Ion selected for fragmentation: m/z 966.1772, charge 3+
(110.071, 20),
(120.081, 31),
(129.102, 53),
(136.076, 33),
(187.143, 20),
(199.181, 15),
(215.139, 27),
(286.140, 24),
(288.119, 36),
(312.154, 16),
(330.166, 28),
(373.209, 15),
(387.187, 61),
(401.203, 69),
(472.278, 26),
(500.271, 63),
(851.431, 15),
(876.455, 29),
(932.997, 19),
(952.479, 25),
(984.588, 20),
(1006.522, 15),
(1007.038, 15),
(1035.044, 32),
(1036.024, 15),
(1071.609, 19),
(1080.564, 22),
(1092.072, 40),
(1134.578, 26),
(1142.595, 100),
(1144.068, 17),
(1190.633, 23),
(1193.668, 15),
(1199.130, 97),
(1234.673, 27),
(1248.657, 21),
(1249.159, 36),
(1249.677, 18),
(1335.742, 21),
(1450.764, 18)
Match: ITDAVITNGFLAMVDAAIKTGKCSETVK
ID confidence: almost certain
Elemental formula: C126H214N32O41S2
Mass error: +0.4 ppm
Cleavages seen: 16 of 27
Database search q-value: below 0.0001
Protein: Tetratricopeptide TPR_2 repeat protein (Amuc_0544, B2UP12)
Residues: 195-222
Protein's organism: Akkermansia muciniphila
Observed mass: 2895.510 Da
Order not shown by the fragments: I1-T2, A12-V14, G21-K28
Labelled peaks:
(110.071, 20) "?",
(120.081, 31) "imm. F",
(129.102, 53) "y1-H2O",
(136.076, 33) "?",
(187.143, 20) "a2",
(199.181, 15) "?",
(215.139, 27) "b2",
(286.140, 24) "int(DAV)",
(288.119, 36) "int(TDA)",
(312.154, 16) "b3-H2O",
(330.166, 28) "b3",
(373.209, 15) "a4",
(387.187, 61) "int(TDAV)",
(401.203, 69) "b4",
(472.278, 26) "a5",
(500.271, 63) "b5",
(851.431, 15) "y8",
(876.455, 29) "y17(2+)",
(932.997, 19) "y18(2+)",
(952.479, 25) "y9",
(984.588, 20) "?",
(1006.522, 15) "y19(2+)",
(1007.038, 15) "?",
(1035.044, 32) "y20(2+)",
(1036.024, 15) "?",
(1071.609, 19) "?",
(1080.564, 22) "y10",
(1092.072, 40) "y21(2+)",
(1134.578, 26) "?",
(1142.595, 100) "y22(2+)",
(1144.068, 17) "?",
(1190.633, 23) "?",
(1193.668, 15) "y11",
(1199.130, 97) "y23(2+)",
(1234.673, 27) "?",
(1248.657, 21) "y24(2+)",
(1249.159, 36) "y24(2+) iso1",
(1249.677, 18) "?",
(1335.742, 21) "y13",
(1450.764, 18) "y14"

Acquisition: Species sampled: Akkermansia muciniphila ATCC BAA-835. Conditions of this sample: strain: MucT (ATCC BAA-835); material: cells; medium: basal medium; treatment: vehicle control; time: 21 h. The proteins underwent trypsin digestion. The peptide ions were fragmented by HCD; the mass spectrometer was Orbitrap Exploris 480.